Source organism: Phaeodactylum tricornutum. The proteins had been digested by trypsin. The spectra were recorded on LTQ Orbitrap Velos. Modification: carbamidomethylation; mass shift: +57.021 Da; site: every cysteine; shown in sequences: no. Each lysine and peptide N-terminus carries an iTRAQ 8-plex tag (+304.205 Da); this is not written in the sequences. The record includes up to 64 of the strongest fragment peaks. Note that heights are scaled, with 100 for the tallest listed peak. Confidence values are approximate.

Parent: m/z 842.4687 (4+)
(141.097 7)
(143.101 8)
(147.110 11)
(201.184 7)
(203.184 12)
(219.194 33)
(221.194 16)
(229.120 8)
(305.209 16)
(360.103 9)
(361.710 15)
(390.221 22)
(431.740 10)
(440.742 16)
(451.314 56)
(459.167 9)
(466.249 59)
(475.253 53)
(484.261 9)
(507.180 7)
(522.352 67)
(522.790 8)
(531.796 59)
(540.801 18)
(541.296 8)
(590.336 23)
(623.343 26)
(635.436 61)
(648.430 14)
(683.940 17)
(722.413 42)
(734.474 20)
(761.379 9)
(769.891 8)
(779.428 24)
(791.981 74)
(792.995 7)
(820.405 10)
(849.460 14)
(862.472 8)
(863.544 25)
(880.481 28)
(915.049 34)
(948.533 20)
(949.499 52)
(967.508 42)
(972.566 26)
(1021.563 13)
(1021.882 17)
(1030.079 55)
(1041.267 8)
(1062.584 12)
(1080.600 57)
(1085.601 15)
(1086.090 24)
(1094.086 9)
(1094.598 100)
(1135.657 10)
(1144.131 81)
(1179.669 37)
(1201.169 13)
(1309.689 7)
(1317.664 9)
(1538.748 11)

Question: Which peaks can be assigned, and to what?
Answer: 451.314: y1 +K, 522.352: y2 +A, 635.436: y3 +L, 863.544: y5 +EV, 648.430: y6^2 +K, 683.940: y7^2 +A, 734.474: y8^2 +T, 791.981: y9^2 +D, 915.049: y11^2 +FV, 972.566: y12^2 +D, 1030.079: y13^2 +D, 1094.598: y14^2 +E, 1144.131: y15^2 +V, 623.343: b3 +GFN, 722.413: b4 +V, 779.428: b5 +G, 880.481: b6 +T, 967.508: b7 +S, 1080.600: b8 +L, 1179.669: b9 +V, 1538.748: b12 +EDD, 1021.563: y13-17^2, 1085.601: y14-18^2, 1086.090: y14-17^2, 862.472: b6-18, 949.499: b7-18, 1062.584: b8-18, 360.103: int EDD, 459.167: int VEDD, 305.209: cleaved tag

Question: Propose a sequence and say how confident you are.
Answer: GFNVGTSLVEDDFVDTAKEVLAK
Match confidence: almost certain
Other candidates: none

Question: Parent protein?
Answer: Phosphoglycerate kinase (PGK1, Q9M7P7), residues 274 to 296.